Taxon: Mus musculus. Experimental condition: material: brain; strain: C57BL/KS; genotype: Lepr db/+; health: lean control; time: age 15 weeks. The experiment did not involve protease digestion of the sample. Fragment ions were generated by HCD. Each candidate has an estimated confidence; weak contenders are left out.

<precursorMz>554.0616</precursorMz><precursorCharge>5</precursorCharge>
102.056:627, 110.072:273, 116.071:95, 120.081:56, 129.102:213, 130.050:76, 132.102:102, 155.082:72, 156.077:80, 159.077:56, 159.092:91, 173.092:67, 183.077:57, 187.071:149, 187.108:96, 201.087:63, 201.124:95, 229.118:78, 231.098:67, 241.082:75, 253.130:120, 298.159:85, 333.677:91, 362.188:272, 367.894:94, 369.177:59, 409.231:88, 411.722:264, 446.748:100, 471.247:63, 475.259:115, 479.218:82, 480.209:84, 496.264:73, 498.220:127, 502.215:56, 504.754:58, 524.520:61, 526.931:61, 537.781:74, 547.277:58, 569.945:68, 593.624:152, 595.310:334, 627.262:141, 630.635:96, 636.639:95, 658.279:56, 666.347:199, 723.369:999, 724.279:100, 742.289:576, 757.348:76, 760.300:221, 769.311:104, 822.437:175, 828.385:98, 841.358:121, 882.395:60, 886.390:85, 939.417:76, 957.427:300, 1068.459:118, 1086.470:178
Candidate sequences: {"EEKEEDVEAEERGDLGEVGAWRPH": "firm, 99%"}
Precursor mass error: +6.8 ppm; Explained intensity: 69%; Bonds covered: 13 of 23; From protein: Pro-thyrotropin-releasing hormone (Trh, Q62361); Position in protein: 83-106; Order taken from the database: E1-D6, E11-L15, G16-E17
Identified fragments:
102.056:627 "a1", 110.072:273 "imm H", 116.071:95 "unassigned", 120.081:56 "unassigned", 129.102:213 "unassigned", 130.050:76 "unassigned", 132.102:102 "unassigned", 155.082:72 "unassigned", 156.077:80 "y1", 159.077:56 "internal GE-CO", 159.092:91 "imm W", 173.092:67 "internal EA-CO", 183.077:57 "internal EA-H2O", 187.071:149 "internal GE", 187.108:96 "unassigned", 201.087:63 "internal EA", 201.124:95 "internal VE-CO", 229.118:78 "internal VE", 231.098:67 "a2", 241.082:75 "b2-H2O", 253.130:120 "y2", 298.159:85 "y4++", 333.677:91 "y5++", 362.188:272 "y6++", 367.894:94 "unassigned", 369.177:59 "b3-H2O", 409.231:88 "y3", 411.722:264 "y7++", 446.748:100 "unassigned", 471.247:63 "internal GAWR", 475.259:115 "unassigned", 479.218:82 "unassigned", 480.209:84 "unassigned", 496.264:73 "unassigned", 498.220:127 "b4-H2O", 502.215:56 "internal KEED", 504.754:58 "y9++", 524.520:61 "unassigned", 526.931:61 "y14+++", 537.781:74 "unassigned", 547.277:58 "unassigned", 569.945:68 "y15+++", 593.624:152 "y16+++", 595.310:334 "y4", 627.262:141 "b5-H2O", 630.635:96 "unassigned", 636.639:95 "y17+++", 658.279:56 "unassigned", 666.347:199 "y5", 723.369:999 "y6", 724.279:100 "unassigned", 742.289:576 "b6-H2O", 757.348:76 "unassigned", 760.300:221 "b6", 769.311:104 "unassigned", 822.437:175 "y7", 828.385:98 "unassigned", 841.358:121 "b7-H2O", 882.395:60 "unassigned", 886.390:85 "unassigned", 939.417:76 "unassigned", 957.427:300 "unassigned", 1068.459:118 "unassigned", 1086.470:178 "unassigned"